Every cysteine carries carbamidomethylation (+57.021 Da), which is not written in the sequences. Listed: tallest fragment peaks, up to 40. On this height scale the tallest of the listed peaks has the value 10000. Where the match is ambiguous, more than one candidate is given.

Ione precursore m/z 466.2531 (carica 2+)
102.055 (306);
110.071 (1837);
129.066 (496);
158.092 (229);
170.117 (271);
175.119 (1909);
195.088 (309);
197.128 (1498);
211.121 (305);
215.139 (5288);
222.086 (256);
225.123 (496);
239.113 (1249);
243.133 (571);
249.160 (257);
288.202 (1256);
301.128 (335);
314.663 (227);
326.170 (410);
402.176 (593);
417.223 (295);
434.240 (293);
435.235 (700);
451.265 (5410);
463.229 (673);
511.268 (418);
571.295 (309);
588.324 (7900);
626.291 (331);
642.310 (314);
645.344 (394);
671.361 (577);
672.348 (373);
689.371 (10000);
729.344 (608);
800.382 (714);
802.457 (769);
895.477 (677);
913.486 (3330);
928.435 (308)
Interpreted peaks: 689.371: y5, 588.324: y4, 451.265: y3, 215.139: a2, 175.119: y1, 110.071: immonium H, 288.202: y2, 239.113: internal TH, 802.457: y6, 463.229: b4-H2O, 402.176: internal THY, 671.361: y5-H2O, 243.133: b2, 225.123: b2-H2O, 326.170: b3-H2O, 672.348: y5-NH3, 301.128: internal HY, 626.291: b5-H2O, 571.295: y4-NH3, 102.055: a1, 434.240: y3-NH3, 158.092: y1-NH3
Possible peptides:
  EITHYIR (0.99)
Modified residues: none
Monoisotopic mass: 930.4923 Da
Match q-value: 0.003
Order not fixed by the main ion series: none

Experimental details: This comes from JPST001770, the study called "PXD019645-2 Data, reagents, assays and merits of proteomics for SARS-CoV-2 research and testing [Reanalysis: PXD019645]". The enzyme used for digestion was trypsin. For these measurements the instrument was Orbitrap Fusion Lumos.